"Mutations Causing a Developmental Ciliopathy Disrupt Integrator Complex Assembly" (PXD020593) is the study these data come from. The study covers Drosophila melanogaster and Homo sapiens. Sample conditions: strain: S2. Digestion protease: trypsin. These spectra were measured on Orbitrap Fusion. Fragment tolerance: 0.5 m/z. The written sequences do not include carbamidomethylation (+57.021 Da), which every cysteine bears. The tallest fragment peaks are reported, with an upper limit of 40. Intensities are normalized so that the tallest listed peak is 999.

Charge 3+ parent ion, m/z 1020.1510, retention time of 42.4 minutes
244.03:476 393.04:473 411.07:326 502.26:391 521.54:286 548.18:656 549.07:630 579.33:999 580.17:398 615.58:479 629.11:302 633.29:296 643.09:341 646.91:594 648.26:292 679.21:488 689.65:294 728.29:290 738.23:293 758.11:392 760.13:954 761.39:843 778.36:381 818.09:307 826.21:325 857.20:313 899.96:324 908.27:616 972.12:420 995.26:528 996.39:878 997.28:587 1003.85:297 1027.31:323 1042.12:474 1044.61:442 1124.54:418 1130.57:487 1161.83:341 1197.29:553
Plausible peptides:
1) IGDYVLVDPSAEEEVCSTVSMVVSVSMR [90%]
Modifications: only the fixed ones
Monoisotopic mass: 3057.4345 Da
Intensity explained: 29%
Neutral mass: 3057.431 Da
Order not fixed by the main ion series: I1-V5, L6-V7, D8-A11, E12-V19, M21-V23, S24-V25, S26-R28
Fragment assignments: 393.04 = y3 | 548.18 = b5 | 579.33 = y5 | 580.17 = y5 isotope | 633.29 = a6 | 760.13 = b7 | 908.27 = y8 | 995.26 = y9 | 1130.57 = b11